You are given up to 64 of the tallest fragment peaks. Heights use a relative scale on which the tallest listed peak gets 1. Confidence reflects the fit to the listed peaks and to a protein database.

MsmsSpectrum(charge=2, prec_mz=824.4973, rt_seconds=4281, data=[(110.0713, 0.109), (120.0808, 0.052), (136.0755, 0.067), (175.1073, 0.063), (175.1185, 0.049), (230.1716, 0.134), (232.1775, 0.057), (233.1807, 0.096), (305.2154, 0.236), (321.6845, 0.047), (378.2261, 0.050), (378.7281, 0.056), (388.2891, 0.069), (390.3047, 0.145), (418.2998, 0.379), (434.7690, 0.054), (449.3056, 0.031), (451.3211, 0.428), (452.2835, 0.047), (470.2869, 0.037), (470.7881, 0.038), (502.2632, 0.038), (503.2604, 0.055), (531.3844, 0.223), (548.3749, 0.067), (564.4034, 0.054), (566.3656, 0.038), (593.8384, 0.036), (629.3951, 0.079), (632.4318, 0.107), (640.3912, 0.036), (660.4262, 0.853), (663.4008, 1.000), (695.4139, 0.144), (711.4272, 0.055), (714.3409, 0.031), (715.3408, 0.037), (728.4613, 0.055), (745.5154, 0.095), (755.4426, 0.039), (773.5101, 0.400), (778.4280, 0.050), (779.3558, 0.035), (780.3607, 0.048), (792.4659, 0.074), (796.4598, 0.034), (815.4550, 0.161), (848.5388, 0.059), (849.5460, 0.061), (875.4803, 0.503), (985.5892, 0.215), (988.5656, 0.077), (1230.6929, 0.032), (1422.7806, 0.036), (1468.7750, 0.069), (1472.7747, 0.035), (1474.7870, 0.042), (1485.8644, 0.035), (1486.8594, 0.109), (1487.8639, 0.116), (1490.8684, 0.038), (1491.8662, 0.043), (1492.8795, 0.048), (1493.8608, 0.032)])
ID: [+304.2071]-LLEIPDPDK[+304.2071] (0.99)
Precursor error: +3.7 ppm
Bond coverage: 7 of 8
Protein: Nuclear factor NF-kappa-B p105 subunit (NFKB1, P19838)
Protein's organism: Homo sapiens
Precursor neutral mass: 1646.980 Da
Ion assignments: 451.3211: y1; 663.4008: y3; 778.4280: y4; 875.4803: y5; 988.5656: y6; 1230.6929: y8; 418.2998: b1; 531.3844: b2; 660.4262: b3; 773.5101: b4; 985.5892: b6; 390.3047: a1; 632.4318: a3; 745.5154: a4; 305.2154: whole tag

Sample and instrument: Origin (species): Homo sapiens. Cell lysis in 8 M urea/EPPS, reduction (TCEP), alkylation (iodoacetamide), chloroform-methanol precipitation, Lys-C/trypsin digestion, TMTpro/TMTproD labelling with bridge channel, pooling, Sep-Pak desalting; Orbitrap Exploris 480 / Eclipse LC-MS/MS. Proteins were cut into peptides with trypsin. Fragment ions were generated by HCD.